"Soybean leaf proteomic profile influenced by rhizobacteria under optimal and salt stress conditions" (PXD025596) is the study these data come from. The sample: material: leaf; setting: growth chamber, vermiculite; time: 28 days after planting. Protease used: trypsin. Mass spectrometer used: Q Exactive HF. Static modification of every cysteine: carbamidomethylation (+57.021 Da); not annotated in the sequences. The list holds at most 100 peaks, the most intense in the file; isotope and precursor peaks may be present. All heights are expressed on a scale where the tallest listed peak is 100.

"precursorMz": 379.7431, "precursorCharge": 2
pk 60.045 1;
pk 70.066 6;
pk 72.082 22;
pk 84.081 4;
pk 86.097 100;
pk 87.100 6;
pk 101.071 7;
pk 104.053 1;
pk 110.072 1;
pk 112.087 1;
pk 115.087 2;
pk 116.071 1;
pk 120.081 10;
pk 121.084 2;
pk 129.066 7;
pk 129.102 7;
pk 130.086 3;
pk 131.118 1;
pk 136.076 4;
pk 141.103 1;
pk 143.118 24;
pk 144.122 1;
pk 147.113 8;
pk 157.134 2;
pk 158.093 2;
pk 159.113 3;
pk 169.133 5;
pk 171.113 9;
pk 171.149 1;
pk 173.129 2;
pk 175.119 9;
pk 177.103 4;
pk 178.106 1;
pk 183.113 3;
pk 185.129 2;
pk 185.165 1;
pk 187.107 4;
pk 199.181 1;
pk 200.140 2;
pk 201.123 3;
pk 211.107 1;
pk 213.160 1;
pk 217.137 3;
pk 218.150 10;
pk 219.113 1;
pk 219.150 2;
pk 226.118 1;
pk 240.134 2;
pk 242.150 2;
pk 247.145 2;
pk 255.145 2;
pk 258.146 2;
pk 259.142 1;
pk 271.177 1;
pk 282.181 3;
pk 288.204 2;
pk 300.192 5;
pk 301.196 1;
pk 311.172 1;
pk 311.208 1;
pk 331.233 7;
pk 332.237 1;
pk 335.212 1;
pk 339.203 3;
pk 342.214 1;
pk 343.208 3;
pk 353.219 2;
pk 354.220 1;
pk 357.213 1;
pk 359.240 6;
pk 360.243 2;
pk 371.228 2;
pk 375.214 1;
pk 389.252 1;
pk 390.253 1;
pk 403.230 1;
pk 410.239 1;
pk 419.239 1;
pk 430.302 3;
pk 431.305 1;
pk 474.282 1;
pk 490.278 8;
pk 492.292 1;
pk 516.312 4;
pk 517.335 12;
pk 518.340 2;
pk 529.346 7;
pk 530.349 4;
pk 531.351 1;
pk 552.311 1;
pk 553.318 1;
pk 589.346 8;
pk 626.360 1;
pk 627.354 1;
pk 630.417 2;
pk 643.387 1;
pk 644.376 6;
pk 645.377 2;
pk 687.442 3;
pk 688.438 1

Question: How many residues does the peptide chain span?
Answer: Length: 8 residues.

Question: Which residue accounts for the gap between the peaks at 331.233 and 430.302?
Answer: The spacing of 99.069 matches valine (V), whose residue mass is 99.068.

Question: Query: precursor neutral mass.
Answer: Subtract 1.00728 from the m/z and multiply the result by 2: 757.472 Da.

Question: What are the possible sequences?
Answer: AGLSVLAK, probability 0.99

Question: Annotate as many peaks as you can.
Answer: imm. S (60.05) | imm. V (72.08) | imm. K-NH3 (84.08) | imm. L/I (86.10) | imm. L/I 13C (87.10) | a2 (101.07) | b2 (129.07) | y1-H2O (129.10) | y1-NH3 (130.09) | internal GL-CO (143.12) | internal GL-CO 13C (144.12) | y1 (147.11) | internal LA-CO (157.13) | internal SV-CO (159.11) | internal GL (171.11) | internal LA (185.13) | internal VL-CO (185.17) | internal SV (187.11) | y2-H2O (200.14) | y2-NH3 (201.12) | internal VL (213.16) | y2 (218.15) | internal GLS-H2O (240.13) | b3 (242.15) | internal GLS (258.15) | internal LSV-H2O (282.18) | internal LSV (300.19) | internal LSV 13C (301.20) | b4-H2O (311.17) | y3 (331.23) | y3 13C (332.24) | internal GLSV (357.21) | precursor-NH3++ (371.23) | b5-H2O (410.24) | y4 (430.30) | y4 13C (431.31) | y5 (517.34) | y5 13C (518.34) | y6 (630.42) | y7 (687.44)